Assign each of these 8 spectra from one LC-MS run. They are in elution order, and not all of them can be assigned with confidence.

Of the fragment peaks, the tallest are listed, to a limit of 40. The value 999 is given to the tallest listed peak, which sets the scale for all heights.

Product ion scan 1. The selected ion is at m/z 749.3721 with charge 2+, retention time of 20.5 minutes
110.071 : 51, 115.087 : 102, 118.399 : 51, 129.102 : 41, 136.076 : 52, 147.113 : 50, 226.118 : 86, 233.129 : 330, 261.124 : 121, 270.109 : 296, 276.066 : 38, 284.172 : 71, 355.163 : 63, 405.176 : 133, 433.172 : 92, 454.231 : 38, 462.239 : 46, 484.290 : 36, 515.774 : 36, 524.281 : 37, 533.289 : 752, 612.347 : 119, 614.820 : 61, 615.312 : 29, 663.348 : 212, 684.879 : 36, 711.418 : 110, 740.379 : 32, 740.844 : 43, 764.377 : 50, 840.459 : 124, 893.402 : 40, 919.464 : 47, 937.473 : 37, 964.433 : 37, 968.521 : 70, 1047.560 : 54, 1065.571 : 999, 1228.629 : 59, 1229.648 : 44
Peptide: GDPYPQEVGATVHK
Estimated probability: 0.99
Other possibilities: none found
Precursor mass error: +2.5 ppm | Source protein: Ferrochelatase, mitochondrial (Fech, P22315) | Protein positions: 272-285 | Species: Mus musculus | Residues the ladder does not order: G1-D2, G9-A10, T11-V12
Labelled peaks: 110.071 (imm. H), 129.102 (y1-H2O+), 136.076 (imm. Y), 147.113 (y1+), 226.118 (int PQ), 233.129 (int PY-CO), 261.124 (int PY), 270.109 (b3+), 284.172 (y2+), 355.163 (int PQE), 405.176 (a4+), 433.172 (b4+), 454.231 (int PQEV), 484.290 (y4+), 524.281 (y10-H2O++), 533.289 (y10++), 612.347 (y6+), 614.820 (y11++), 663.348 (y12++), 711.418 (y7+), 840.459 (y8+), 968.521 (y9+), 1047.560 (y10-H2O+), 1065.571 (y10+), 1228.629 (y11+)

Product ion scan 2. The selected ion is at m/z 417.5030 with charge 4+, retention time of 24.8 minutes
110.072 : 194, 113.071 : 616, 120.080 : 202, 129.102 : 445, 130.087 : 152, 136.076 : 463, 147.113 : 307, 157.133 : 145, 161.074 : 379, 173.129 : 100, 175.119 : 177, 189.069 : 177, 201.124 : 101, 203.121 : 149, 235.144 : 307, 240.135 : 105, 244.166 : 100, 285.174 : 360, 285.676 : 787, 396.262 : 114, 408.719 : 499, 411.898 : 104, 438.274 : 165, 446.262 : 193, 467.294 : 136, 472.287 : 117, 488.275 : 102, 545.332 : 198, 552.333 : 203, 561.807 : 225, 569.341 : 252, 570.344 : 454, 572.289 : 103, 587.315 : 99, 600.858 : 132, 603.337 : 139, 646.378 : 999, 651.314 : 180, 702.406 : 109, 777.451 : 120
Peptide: KVPAAPPTKPEIPPPK
Estimated probability: 0.90
Other possibilities: none found
Precursor mass error: +0.7 ppm | Source protein: Titin (Ttn, A2ASS6) | Protein positions: 11884-11899 | Species: Mus musculus | Residues the ladder does not order: K1-A4, P7-K9, P10-I12
Labelled peaks: 129.102 (y1-H2O+), 130.087 (y1-NH3+), 147.113 (y1+), 244.166 (y2+), 396.262 (b4+), 438.274 (y4+), 467.294 (b5+), 552.333 (y10++), 600.858 (y11++), 777.451 (y7+)

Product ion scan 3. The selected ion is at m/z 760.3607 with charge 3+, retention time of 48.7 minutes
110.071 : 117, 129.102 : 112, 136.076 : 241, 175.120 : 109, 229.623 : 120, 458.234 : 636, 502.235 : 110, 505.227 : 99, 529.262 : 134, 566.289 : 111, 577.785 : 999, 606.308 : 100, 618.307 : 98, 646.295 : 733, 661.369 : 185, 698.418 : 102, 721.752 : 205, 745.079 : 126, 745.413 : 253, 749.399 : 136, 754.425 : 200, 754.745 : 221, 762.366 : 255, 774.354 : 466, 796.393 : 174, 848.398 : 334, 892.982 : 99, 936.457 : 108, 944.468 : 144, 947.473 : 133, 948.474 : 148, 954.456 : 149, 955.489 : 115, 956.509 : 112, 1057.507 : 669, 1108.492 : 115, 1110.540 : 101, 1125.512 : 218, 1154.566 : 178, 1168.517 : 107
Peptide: GNPGPTGTIGDTGPP[+15.9949]GLQGMPGER
Estimated probability: 0.90
Other possibilities: none found
Precursor mass error: -2.0 ppm | Source protein: Collagen alpha-2(V) chain (Col5a2, Q3U962) | Protein positions: 742-765 | Species: Mus musculus | Residues the ladder does not order: G1-T12, G16-L17, G19-M20, P21-E23
Labelled peaks: 175.120 (y1+), 229.623 (y4++), 458.234 (y4+), 529.262 (y10++), 577.785 (y11++), 606.308 (y12++), 646.295 (y6+), 774.354 (y7+), 944.468 (y9+), 1057.507 (y10+), 1108.492 (b13-NH3+), 1125.512 (b13+), 1154.566 (y11+)
Another precursor seems to contribute: VHSPSGALEEC[+57.0215]YVTEIDQDK, charge 3, m/z 759.68; its peaks: 505.227 (y4+), 618.307 (y5+), 749.399 (b8+), 848.398 (y7+), 947.473 (y8+), 1110.540 (y9+)

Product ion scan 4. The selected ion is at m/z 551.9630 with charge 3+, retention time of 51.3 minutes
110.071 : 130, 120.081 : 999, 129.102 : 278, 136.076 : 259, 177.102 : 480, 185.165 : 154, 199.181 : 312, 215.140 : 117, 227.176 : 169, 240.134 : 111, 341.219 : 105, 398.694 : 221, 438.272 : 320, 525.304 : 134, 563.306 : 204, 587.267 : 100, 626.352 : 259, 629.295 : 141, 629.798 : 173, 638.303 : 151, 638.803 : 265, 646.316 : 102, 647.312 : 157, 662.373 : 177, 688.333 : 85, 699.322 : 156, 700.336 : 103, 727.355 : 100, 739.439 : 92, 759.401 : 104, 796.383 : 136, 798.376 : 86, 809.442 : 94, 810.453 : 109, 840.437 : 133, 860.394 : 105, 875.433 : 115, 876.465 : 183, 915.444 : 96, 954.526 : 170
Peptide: SPVSDTLSGALTSPPPK
Estimated probability: 0.90
Other possibilities: none found
Precursor mass error: +3.1 ppm | Source protein: Nascent polypeptide-associated complex subunit alpha, muscle-specific form (Naca, P70670) | Protein positions: 951-967 | Species: Mus musculus | Residues the ladder does not order: S1-T6, S8-A10, P15-K17
Labelled peaks: 129.102 (y1-H2O+), 341.219 (y3+), 438.272 (y4+), 525.304 (y5+), 587.267 (b6+), 626.352 (y6+), 739.439 (y7+), 915.444 (b10+), 954.526 (y10+)

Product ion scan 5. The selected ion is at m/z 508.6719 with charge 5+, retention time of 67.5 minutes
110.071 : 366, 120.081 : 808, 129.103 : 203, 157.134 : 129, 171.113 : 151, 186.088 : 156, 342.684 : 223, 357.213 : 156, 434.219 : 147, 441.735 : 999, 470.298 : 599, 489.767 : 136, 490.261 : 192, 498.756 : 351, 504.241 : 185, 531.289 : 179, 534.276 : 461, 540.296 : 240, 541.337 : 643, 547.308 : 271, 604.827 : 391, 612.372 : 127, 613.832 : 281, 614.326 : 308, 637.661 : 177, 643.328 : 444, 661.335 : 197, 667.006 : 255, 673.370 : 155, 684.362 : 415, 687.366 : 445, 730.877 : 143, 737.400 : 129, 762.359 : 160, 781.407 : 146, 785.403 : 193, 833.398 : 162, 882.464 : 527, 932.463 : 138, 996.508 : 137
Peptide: KLDLAASAAHTFFVANPTHLQMR
Estimated probability: 0.99
Other possibilities: none found
Precursor mass error: +2.6 ppm | Source protein: Prolyl 3-hydroxylase 3 (P3h3, Q8CG70) | Protein positions: 167-189 | Species: Mus musculus | Residues the ladder does not order: K1-D3, S7-H10, Q21-R23
Labelled peaks: 110.071 (imm. H), 120.081 (imm. F), 171.113 (int VA), 186.088 (int AN), 342.684 (y5++), 357.213 (b3+), 434.219 (y3+), 441.735 (y7++), 470.298 (b4+), 489.767 (b10++), 498.756 (y8++), 531.289 (b11-H2O++), 534.276 (y9++), 540.296 (b11++), 541.337 (b5+), 547.308 (y4+), 604.827 (b12-H2O++), 612.372 (b6+), 613.832 (b12++), 643.328 (y17+++), 667.006 (y18+++), 684.362 (y5+), 687.366 (b13++), 730.877 (y12++), 781.407 (y13++), 785.403 (y6+), 882.464 (y7+), 996.508 (y8+)

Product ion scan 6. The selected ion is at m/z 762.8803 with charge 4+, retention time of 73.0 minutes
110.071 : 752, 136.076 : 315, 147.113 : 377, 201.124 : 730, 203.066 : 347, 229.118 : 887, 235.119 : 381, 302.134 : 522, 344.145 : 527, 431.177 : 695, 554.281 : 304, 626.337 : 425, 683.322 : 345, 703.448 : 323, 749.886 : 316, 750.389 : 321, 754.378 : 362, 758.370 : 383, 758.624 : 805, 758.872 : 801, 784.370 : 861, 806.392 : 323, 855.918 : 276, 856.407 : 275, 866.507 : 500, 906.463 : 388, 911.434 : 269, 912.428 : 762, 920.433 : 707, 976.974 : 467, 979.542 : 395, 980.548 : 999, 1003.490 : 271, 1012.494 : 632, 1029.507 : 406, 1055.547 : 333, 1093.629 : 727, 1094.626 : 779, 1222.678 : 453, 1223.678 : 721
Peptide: HPVEELLDSYHYQVELALQTENQHR
Estimated probability: 0.90
Other possibilities: none found
Precursor mass error: +6.0 ppm | Source protein: Phosphatidylinositol 4-phosphate 3-kinase C2 domain-containing subunit alpha (Pik3c2a, Q61194) | Protein positions: 549-573 | Species: Mus musculus | Residues the ladder does not order: H1-P2, V3-V14, N22-R25
Labelled peaks: 110.071 (imm. H), 136.076 (imm. Y), 235.119 (b2+), 554.281 (y4+), 683.322 (y5+), 758.370 (parent-H2O++++), 758.624 (parent-NH3++++), 758.872 (parent-NH3++++ isotope), 784.370 (y6+), 855.918 (b14++), 911.434 (b15-H2O++), 912.428 (y7+), 920.433 (b15++), 976.974 (b16++), 1003.490 (b17-H2O++), 1012.494 (b17++)

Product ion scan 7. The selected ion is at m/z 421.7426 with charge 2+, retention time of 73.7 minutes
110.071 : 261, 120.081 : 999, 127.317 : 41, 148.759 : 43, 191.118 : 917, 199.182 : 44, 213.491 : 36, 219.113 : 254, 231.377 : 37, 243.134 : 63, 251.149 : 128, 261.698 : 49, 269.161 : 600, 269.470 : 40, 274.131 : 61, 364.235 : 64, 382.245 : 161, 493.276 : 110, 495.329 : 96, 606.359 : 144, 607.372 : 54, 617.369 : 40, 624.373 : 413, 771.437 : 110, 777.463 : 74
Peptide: AFVSKYK
Estimated probability: 0.80
Other possibilities: none found
Labelled peaks: 120.081 (imm. F), 191.118 (a2+), 219.113 (b2+), 606.359 (y5-H2O+), 624.373 (y5+), 771.437 (y6+)

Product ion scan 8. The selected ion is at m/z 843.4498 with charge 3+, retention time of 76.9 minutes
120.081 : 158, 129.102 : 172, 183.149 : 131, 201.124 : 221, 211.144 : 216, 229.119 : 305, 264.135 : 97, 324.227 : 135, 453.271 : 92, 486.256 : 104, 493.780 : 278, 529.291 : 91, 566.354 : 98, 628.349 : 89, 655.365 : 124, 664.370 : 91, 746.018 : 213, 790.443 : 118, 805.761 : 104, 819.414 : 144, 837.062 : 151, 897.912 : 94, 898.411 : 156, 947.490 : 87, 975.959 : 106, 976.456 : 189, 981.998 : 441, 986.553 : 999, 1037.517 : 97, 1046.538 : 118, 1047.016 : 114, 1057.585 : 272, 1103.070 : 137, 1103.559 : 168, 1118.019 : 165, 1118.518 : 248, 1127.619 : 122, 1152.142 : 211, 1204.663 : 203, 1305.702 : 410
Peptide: LPIIEPVINEESEGIDHNIQIR
Estimated probability: 0.60
Other possibilities: none found
Labelled peaks: 183.149 (a2+), 211.144 (b2+), 324.227 (b3+), 566.354 (b5+), 805.761 (y21+++), 981.998 (y17++), 1037.517 (y18-H2O++), 1103.070 (y19++)

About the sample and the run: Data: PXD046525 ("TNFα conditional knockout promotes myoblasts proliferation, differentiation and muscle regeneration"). Sample species: Mus musculus. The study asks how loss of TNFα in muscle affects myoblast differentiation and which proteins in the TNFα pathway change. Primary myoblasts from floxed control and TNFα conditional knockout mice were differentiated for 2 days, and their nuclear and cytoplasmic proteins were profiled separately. Protease used: trypsin. Acquisition: HCD on Orbitrap Exploris 480.